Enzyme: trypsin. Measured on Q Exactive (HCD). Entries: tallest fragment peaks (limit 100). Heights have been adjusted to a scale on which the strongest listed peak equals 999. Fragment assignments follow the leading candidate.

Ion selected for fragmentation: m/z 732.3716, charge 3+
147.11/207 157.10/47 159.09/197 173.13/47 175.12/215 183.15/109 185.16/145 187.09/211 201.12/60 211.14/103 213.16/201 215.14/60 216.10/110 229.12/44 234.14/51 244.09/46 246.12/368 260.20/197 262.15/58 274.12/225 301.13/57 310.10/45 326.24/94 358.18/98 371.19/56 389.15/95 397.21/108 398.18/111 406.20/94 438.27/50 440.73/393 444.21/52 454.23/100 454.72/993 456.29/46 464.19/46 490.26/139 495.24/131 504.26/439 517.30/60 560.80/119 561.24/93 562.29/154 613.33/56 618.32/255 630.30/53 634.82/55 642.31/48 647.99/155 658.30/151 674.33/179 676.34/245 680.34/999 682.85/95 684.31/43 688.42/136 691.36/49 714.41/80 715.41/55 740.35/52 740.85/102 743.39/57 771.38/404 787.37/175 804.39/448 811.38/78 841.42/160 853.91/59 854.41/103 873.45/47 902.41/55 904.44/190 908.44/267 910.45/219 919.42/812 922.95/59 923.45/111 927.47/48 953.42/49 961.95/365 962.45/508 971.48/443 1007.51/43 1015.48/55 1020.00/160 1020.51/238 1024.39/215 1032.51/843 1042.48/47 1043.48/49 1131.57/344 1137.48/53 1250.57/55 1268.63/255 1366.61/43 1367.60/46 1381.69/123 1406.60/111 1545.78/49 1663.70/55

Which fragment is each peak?
175.12 -> y1 +R, 262.15 -> y2 +S, 562.29 -> y5 +SNV, 676.34 -> y6 +N, 804.39 -> y7 +Q, 919.42 -> y8 +D, 1032.51 -> y9 +L, 1131.57 -> y10 +V, 1268.63 -> y11 +H, 634.82 -> y11^2, 691.36 -> y12^2 +I, 841.42 -> y14^2 +HY, 922.95 -> y15^2 +Y, 971.48 -> y16^2 +P, 647.99 -> y16^3, 1020.00 -> y17^2 +P, 680.34 -> y17^3, 157.10 -> b1 +[+43.0058]-I, 927.47 -> b7, 787.37 -> y7-NH3, 1015.48 -> y9-NH3, 682.85 -> y12-NH3^2, 358.18 -> int. PPY, 398.18 -> int. PYH, 464.19 -> int. YHY, 495.24 -> int. PPYH, 561.24 -> int. PYHY, 658.30 -> int. PPYHY, 674.33 -> int. PYHYI, 771.38 -> int. PPYHYI, 923.45 -> y15^2+i, 1020.51 -> y17^2+i

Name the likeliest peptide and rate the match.
[+43.0058]-IPPYHYIHVLDQNSNVSR
Confidence: fairly confident, 85%
Competing matches: something unlisted - doubtful, 15%